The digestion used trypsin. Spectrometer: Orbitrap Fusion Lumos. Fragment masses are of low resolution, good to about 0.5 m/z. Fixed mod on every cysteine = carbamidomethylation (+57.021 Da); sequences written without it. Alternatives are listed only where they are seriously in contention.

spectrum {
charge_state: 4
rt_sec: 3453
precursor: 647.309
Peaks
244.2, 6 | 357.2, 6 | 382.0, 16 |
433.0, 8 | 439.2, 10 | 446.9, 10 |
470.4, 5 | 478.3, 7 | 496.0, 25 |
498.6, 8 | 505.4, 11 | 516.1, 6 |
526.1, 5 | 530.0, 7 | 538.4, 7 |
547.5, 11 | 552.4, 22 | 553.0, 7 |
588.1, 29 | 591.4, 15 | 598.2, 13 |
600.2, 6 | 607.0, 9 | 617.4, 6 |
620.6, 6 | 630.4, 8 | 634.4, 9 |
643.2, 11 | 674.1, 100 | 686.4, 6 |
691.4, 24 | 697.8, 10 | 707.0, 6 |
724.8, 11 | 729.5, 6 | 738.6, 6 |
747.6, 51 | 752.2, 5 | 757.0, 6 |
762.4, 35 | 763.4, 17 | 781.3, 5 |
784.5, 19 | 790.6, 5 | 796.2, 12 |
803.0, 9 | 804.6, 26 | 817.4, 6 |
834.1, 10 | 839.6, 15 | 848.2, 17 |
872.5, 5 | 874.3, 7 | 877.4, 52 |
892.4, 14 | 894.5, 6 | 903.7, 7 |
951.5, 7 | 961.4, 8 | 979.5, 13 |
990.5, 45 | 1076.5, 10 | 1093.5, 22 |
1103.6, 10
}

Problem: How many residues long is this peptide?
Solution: The peptide has 24 residues.

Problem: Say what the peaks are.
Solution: y4+ = 505.4, y5+ +E = 634.4, y6+ +G = 691.4, y7+ +A = 762.4, y8+ +D = 877.4, y8++ = 439.2, y9+ +L = 990.5, y9++ = 496.0, y10+ +L = 1103.6, y10++ = 552.4, y11++ +A = 588.1, y13++ +GD = 674.1, y14++ +F = 747.6, y15++ +N = 804.6, y16++ +S = 848.2, b4+ = 478.3, b5+ +L = 591.4, b8+ +GDE = 892.4, b8++ = 446.9, b9+ +S = 979.5, b10+ +N = 1093.5, b10++ = 547.5, b13++ +FGD = 707.0, y5-NH3+ = 617.4, b6-H2O+ = 630.4, b10-NH3+ = 1076.5, a9+ = 951.5, y7++ or b7++ = 382.0, b13-H2O++ or y20-H2O+++ = 697.8, precursor-H2O++++ = 643.2

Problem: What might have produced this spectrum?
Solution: YGKELGDESNFGDALLDAGEAMKR - secure, 99%